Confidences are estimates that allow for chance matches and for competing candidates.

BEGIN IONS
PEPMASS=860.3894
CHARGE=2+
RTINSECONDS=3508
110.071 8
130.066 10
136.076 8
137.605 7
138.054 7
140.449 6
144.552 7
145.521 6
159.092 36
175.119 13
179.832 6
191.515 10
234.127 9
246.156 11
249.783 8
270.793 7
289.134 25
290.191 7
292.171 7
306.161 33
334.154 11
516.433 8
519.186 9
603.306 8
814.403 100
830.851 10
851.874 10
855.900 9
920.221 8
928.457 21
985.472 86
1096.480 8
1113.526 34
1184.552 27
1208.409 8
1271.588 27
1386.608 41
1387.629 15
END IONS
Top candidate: WFDSAQGNPNEEVAR - very strong, 99%
Formula: C74H106N22O26; Mass error: -0.4 ppm; Organism: Homo sapiens; Precursor neutral mass: 1718.764 Da
Peak labels: immonium W = 159.092 | y1 = 175.119 | y2 = 246.156 | a2 = 306.161 | b2 = 334.154 | y5 = 603.306 | y7 = 814.403 | precursor-17^2 = 851.874 | y8 = 928.457 | y9 = 985.472 | y10-17 = 1096.480 | y10 = 1113.526 | y11 = 1184.552 | y12 = 1271.588 | y13 = 1386.608

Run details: The specimen is from Homo sapiens. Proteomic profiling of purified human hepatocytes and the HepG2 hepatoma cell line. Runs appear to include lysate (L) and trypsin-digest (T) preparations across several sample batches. Sample conditions: method: Q Exactive, LC-MS/MS. The fragments were produced by HCD.